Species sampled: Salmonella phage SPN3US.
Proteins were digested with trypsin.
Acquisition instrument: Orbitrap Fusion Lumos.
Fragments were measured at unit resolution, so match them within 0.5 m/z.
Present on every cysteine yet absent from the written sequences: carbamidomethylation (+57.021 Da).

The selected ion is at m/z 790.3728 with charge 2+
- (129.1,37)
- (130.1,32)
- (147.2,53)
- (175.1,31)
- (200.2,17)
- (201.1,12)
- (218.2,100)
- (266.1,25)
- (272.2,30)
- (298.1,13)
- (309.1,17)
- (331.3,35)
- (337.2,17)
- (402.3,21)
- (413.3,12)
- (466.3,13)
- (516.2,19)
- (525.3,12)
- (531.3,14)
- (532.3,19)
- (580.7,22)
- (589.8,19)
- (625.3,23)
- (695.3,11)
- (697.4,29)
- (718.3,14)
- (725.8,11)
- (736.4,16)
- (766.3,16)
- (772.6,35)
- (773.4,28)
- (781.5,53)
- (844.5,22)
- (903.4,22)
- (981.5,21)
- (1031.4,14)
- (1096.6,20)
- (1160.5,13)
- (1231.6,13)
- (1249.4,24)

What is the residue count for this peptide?
The peptide is 15 residues long.

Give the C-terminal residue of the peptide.
K (lysine).

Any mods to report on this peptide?
No, nothing to report.

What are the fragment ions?
147.2 is y1 +K, 218.2 is y2 +A, 331.3 is y3 +I, 402.3 is y4 +A, 531.3 is y5 +E, 773.4 is y7 +NQ, 844.5 is y8 +A, 981.5 is y9 +H, 1096.6 is y10 +D, 697.4 is y13++ +PAE, 736.4 is b7, 525.3 is b10++ +ANQ, 589.8 is b11++ +E, 1249.4 is b12 +A, 625.3 is b12++, 129.1 is y1-H2O, 200.2 is y2-H2O, 266.1 is b3-H2O, 337.2 is b4-H2O, 466.3 is b5-H2O, 718.3 is b7-H2O, 903.4 is b9-H2O, 1031.4 is b10-H2O, 1160.5 is b11-H2O, 1231.6 is b12-H2O, 781.5 is precursor-H2O++

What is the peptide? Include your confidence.
EGPAEDHANQEAIAK 0.99